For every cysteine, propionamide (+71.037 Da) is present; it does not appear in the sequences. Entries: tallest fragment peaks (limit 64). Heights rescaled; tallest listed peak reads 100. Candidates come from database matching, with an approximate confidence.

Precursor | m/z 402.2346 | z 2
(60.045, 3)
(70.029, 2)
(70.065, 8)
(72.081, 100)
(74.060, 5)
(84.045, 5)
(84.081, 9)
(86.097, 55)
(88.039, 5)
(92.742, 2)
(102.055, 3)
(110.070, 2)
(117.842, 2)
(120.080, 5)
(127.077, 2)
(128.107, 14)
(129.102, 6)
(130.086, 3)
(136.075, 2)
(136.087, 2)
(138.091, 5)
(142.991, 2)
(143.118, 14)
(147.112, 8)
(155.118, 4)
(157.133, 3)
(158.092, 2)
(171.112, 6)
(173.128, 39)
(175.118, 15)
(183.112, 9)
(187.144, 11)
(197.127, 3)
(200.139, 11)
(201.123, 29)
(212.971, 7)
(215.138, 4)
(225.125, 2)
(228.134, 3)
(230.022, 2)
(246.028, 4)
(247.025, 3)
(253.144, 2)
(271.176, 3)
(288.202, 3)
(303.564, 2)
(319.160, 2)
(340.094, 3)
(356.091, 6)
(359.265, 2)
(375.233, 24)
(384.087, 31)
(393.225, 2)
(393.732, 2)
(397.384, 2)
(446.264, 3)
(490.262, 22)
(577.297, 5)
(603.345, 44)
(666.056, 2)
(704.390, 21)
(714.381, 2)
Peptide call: VTLDSLR, probability 98%
Chemical formula: C34H62N10O12 | Mass error: -0.3 ppm | Bonds covered: 6 of 6 | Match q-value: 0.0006 | Neutral mass: 802.455 Da | Residues whose order the peaks leave open: none
Fragment assignments:
y1 175.118
y2 288.202
y3 375.233
y4 490.262
y5 603.345
y6 704.390
b2 201.123
y1-NH3 158.092
y2-NH3 271.176
b2-H2O 183.112
a2 173.128
prec-H2O++ 393.225
internal TL-CO 187.144
internal TL-H2O 197.127
internal TL 215.138
immonium S 60.045
immonium V 72.081
immonium T 74.060
immonium L/I 86.097
immonium D 88.039

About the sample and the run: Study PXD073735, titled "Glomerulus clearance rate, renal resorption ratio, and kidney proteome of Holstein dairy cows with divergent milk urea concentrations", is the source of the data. The sample is from Bos taurus. Sample details: strain: German Holstein; material: kidney cortex and medulla; medium: total mixed ration, 15% crude protein. For digestion, trypsin was used. Acquisition instrument: Q Exactive HF.